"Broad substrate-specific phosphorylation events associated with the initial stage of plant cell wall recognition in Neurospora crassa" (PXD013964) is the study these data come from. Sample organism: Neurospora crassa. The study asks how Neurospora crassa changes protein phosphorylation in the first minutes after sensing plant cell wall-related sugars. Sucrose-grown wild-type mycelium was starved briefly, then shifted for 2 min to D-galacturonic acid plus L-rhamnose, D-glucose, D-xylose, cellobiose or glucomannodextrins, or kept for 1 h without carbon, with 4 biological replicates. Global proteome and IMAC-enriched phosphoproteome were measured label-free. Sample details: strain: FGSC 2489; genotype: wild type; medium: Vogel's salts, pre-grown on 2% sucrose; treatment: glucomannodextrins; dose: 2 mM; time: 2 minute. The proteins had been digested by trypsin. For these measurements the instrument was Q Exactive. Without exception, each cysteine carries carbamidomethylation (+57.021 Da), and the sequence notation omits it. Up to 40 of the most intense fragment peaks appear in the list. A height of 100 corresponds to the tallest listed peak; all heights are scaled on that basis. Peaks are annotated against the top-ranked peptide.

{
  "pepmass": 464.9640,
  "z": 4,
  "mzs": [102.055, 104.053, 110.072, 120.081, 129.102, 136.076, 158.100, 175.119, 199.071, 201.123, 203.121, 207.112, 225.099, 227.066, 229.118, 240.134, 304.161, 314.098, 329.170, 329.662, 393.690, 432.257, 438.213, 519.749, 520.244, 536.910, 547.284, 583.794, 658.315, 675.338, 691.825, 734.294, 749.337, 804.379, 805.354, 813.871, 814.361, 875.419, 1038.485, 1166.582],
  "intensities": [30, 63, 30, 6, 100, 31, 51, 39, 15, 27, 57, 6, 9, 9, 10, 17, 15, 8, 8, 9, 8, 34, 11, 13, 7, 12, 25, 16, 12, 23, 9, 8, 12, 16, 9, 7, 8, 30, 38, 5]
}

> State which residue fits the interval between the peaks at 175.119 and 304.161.
The match is glutamate (E): gap 129.042, residue mass 129.043.

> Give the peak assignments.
[(104.053, "immonium M"), (203.121, "a2"), (175.119, "y1"), (1038.485, "y8"), (432.257, "y3"), (136.076, "immonium Y"), (875.419, "y7"), (102.055, "immonium E"), (201.123, "internal VE-CO"), (547.284, "y4"), (675.338, "y5"), (804.379, "y6"), (583.794, "y9++"), (304.161, "y2"), (519.749, "y8++"), (658.315, "y5-NH3"), (749.337, "y12++"), (438.213, "y7++"), (229.118, "internal VE"), (329.662, "y5-NH3++"), (691.825, "y11++"), (805.354, "y13-NH3++"), (329.170, "y5-H2O++"), (393.690, "y6-H2O++"), (813.871, "y13++"), (1166.582, "y9")]

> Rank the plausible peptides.
MVEDSEKYAEQDKER, probability 0.99